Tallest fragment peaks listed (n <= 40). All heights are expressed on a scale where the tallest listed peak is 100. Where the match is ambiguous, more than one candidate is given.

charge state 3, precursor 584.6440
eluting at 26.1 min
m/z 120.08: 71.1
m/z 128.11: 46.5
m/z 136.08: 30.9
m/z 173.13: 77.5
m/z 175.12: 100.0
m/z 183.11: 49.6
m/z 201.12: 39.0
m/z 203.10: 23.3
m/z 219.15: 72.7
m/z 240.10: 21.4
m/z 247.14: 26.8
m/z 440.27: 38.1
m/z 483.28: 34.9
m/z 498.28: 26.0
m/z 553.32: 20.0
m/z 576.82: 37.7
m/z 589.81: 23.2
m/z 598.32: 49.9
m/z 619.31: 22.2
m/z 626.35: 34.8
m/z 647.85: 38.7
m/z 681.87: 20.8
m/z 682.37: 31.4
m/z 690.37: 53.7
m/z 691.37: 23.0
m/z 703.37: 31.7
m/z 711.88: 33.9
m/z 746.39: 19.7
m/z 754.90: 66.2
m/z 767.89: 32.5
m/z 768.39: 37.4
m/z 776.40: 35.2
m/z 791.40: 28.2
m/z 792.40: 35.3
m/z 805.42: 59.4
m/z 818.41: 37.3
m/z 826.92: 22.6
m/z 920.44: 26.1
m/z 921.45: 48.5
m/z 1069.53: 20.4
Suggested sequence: none found
Measured neutral mass: 1750.910 Da

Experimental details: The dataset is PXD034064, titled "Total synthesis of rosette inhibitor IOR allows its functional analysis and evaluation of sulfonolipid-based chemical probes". The sample was digested using trypsin.